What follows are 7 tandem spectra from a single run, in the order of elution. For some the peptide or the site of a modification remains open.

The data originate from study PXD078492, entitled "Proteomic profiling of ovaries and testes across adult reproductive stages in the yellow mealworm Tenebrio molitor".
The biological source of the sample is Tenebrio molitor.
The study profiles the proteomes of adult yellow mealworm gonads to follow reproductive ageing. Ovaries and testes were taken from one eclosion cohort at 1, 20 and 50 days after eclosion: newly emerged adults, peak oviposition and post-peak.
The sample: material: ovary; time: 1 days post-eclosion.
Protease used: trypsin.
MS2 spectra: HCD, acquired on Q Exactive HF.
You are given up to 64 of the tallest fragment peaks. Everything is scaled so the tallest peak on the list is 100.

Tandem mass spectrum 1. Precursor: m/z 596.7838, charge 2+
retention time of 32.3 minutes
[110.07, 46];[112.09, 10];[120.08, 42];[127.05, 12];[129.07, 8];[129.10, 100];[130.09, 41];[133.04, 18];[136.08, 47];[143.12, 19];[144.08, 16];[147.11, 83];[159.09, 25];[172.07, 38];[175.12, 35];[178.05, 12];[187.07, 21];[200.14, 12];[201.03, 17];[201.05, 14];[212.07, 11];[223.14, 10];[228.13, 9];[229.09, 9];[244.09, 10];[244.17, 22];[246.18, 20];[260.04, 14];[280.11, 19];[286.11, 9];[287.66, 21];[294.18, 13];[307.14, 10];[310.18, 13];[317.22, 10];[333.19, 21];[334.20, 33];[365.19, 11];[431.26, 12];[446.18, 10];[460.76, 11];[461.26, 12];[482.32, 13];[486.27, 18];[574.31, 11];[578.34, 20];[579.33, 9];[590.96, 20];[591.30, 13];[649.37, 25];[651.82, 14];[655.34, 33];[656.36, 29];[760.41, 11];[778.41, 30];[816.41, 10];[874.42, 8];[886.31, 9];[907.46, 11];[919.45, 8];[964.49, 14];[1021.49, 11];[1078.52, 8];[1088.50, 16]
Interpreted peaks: 120.08 immonium F | 129.10 y1-H2O+ | 130.09 y1-NH3+ | 144.08 a2+ | 147.11 y1+ | 172.07 b2+ | 212.07 b3-NH3+ | 229.09 b3+ | 244.09 GGE internal | 317.22 y3+ | 431.26 y4+ | 578.34 y5+ | 649.37 y6+ | 760.41 y7-H2O+ | 778.41 y7+ | 907.46 y8+ | 964.49 y9+ | 1021.49 y10+ | 1078.52 y11+
What it could be:
1. NGGGEEAFNGLK, 75%
Measured neutral mass: 1191.553 Da

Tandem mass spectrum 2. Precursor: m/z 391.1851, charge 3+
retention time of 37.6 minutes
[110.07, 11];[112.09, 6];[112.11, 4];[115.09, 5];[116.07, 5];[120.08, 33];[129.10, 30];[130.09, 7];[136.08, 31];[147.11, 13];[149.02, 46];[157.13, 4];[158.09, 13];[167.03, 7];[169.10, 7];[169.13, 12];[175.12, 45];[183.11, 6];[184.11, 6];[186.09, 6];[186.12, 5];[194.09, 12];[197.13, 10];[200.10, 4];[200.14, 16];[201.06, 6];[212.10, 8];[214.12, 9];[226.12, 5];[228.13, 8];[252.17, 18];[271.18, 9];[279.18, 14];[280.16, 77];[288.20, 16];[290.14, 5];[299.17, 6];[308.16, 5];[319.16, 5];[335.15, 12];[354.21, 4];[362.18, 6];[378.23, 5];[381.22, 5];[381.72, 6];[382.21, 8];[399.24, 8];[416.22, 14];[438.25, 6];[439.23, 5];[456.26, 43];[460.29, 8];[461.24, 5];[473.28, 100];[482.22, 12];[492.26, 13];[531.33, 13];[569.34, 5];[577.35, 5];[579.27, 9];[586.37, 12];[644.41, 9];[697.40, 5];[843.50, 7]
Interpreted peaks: 112.09 immonium R-NH3 | 120.08 immonium F | 158.09 y1-NH3+ | 169.10 b2-NH3+ | 175.12 y1+ | 186.12 b2+ | 290.14 y4++ | 335.15 y2+ | 482.22 y3+ | 579.27 y4+
What it could be:
1. GKFEEPFC(+57.02)R with an M+2 precursor, 90%
Elemental formula: C52H76N14O15S | Cleavages seen: 5 of 8 | Measured neutral mass: 1170.533 Da (M+2 peak)

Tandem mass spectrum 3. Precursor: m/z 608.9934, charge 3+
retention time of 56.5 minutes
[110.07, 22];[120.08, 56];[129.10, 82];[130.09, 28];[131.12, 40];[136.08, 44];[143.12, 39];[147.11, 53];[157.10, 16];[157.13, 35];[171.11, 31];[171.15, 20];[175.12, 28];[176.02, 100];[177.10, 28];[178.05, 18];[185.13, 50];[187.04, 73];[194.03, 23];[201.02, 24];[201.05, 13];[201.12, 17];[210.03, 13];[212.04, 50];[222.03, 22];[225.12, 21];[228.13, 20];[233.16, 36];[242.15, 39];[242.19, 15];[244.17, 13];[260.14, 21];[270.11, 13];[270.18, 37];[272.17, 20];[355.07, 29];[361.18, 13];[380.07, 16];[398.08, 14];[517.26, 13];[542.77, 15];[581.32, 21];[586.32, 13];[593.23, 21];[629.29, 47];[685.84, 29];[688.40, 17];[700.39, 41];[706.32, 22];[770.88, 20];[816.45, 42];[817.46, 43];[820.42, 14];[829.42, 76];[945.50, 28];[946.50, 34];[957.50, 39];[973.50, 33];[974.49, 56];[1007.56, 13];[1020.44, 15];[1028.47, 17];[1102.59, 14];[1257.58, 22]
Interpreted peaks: 157.13 a2+ | 175.12 y1+ | 185.13 b2+ | 361.18 y3+ | 629.29 y11++ | 685.84 y12++ | 770.88 y14++ | 820.42 y15++ | 829.42 y7+ | 1257.58 y11+
What it could be:
1. LAVGLIGENQPNEKGER with an M+1 precursor, 90%
Elemental formula: C77H130N24O27 | Cleavages seen: 7 of 16 | Measured neutral mass: 1823.958 Da (M+1 peak)

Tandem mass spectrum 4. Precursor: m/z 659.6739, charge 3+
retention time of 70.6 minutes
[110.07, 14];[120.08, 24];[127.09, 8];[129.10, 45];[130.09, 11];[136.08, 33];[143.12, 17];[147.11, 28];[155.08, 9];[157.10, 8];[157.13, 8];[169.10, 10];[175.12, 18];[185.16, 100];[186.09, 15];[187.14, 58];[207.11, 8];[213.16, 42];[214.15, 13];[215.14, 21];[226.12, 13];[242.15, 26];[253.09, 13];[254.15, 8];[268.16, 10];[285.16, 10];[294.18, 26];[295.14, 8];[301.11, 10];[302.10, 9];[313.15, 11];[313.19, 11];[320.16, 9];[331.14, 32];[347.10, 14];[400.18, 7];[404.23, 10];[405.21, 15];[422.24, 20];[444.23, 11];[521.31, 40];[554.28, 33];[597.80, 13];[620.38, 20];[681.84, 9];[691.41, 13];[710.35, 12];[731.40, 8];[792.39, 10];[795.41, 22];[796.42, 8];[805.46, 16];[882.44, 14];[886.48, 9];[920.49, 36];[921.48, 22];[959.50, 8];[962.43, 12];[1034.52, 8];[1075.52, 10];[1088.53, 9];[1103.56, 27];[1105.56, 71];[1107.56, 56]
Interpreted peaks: 110.07 immonium H | 175.12 y1+ | 331.14 b3+ | 444.23 b4+ | 554.28 y11++ | 597.80 y12++ | 681.84 y14++ | 710.35 y15++ | 795.41 y7+ | 882.44 y8+ | 1107.56 y11+
What it could be:
1. MAQLLGPASPGASPHDIASR with an M+1 precursor, 90%
Elemental formula: C84H138N26O27S | Cleavages seen: 9 of 19 | Measured neutral mass: 1976.000 Da (M+1 peak)

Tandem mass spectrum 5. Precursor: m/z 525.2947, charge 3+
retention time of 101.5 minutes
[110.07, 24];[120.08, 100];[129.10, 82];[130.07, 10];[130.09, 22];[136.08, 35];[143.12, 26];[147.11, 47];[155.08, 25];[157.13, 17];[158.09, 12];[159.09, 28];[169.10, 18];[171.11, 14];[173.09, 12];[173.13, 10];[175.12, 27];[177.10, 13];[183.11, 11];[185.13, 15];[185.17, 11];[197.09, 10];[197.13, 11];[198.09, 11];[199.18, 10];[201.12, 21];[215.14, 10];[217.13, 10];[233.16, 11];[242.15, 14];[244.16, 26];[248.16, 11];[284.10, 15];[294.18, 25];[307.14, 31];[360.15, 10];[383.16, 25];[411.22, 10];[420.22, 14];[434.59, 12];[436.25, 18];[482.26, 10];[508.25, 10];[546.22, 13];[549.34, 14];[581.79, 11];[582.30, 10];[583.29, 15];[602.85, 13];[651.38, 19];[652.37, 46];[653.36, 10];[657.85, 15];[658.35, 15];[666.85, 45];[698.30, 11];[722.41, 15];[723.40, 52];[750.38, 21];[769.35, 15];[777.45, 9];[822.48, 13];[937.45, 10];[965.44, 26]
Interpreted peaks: 120.08 immonium F | 129.10 y1-H2O+ | 130.09 y1-NH3+ | 147.11 y1+ | 173.09 a2+ | 183.11 y3++ | 294.18 y2+ | 434.59 y12+++ | 436.25 y4+ | 549.34 y5+ | 602.85 y11++ | 651.38 y12++ | 722.41 y14++ | 777.45 y7+
What it could be:
1. EAAPGIEKDLLAAFK with an M+1 precursor, 99%
Elemental formula: C72H117N17O22 | Cleavages seen: 9 of 14 | Measured neutral mass: 1572.862 Da (M+1 peak)

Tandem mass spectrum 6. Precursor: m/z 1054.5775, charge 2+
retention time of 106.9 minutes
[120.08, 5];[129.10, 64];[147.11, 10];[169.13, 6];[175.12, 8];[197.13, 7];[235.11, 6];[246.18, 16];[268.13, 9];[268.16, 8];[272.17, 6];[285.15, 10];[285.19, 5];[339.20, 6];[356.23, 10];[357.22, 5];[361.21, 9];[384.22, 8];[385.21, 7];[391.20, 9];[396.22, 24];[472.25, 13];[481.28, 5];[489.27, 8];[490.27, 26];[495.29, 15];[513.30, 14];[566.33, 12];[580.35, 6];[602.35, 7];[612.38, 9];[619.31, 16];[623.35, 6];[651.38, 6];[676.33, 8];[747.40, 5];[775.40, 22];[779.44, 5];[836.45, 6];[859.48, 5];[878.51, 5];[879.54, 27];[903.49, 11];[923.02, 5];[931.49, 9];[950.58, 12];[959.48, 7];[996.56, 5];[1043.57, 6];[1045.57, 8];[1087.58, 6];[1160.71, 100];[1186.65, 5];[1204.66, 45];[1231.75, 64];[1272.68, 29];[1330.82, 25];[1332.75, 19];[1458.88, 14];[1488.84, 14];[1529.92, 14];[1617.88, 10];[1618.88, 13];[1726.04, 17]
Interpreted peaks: 120.08 immonium F | 129.10 y1-H2O+ | 147.11 y1+ | 235.11 a2+ | 246.18 y2+ | 285.19 GVK internal | 361.21 y3+ | 385.21 VEGV internal | 391.20 b3+ | 472.25 b4-H2O+ | 489.27 y4+ | 490.27 b4+ | 602.35 y5+ | 619.31 b5+ | 676.33 b6+ | 747.40 a7+ | 775.40 b7+ | 836.45 y7+ | 903.49 b8+ | 931.49 b17++ | 996.56 y18++ | 1045.57 precursor-NH3++ | 1087.58 b10+ | 1186.65 y11-H2O+ | 1204.66 y11+ | 1332.75 y12+ | 1488.84 y14+ | 1617.88 y15+ | 1618.88 b15+
What it could be:
1. DFKVEGVKPSLASFLQDVK with an M+1 precursor, 99%
Elemental formula: C97H155N23O29 | Cleavages seen: 14 of 18 | Measured neutral mass: 2107.140 Da (M+1 peak)

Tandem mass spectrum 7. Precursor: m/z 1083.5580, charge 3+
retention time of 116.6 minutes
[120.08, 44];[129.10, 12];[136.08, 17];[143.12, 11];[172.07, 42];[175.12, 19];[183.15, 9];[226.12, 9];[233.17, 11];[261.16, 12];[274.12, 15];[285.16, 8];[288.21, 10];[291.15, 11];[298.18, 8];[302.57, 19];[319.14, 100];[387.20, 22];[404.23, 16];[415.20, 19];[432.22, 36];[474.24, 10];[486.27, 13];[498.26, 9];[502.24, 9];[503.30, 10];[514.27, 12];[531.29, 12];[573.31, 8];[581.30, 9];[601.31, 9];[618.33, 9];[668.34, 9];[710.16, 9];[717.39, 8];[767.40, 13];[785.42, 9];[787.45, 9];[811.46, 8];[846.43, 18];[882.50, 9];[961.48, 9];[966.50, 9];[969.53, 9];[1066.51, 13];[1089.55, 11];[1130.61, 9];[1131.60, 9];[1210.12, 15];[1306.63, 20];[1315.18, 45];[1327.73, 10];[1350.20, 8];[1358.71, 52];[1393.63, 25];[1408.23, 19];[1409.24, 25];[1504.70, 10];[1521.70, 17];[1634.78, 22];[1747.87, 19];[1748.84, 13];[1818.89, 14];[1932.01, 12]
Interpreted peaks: 120.08 immonium F | 172.07 b2+ | 175.12 y1+ | 233.17 FL-CO internal | 261.16 FL internal | 288.21 y2+ | 291.15 a3+ | 298.18 SPL internal | 319.14 b3+ | 404.23 a4+ | 415.20 b4-NH3+ | 432.22 b4+ | 498.26 PLSAE internal | 503.30 a5+ | 514.27 b5-NH3+ | 531.29 b5+ | 601.31 b6-NH3+ | 618.33 b6+ | 717.39 y6+ | 846.43 y7+ | 961.48 y8+ | 966.50 y17++ | 1089.55 y9+ | 1210.12 y22++ | 1306.63 y11+ | 1315.18 y24++ | 1350.20 y25-NH3++ | 1358.71 y25++ | 1393.63 y12+ | 1408.23 y26++ | 1504.70 y13-NH3+ | 1521.70 y13+ | 1634.78 y14+ | 1747.87 y15+ | 1818.89 y16+ | 1932.01 y17+
What it could be:
1. GNFLVSPLSAETVLALLQSGC(+57.02)KDETAQELR with an M+2 precursor, 98%
Elemental formula: C140H232N38O48S | Cleavages seen: 19 of 29 | Measured neutral mass: 3247.652 Da (M+2 peak)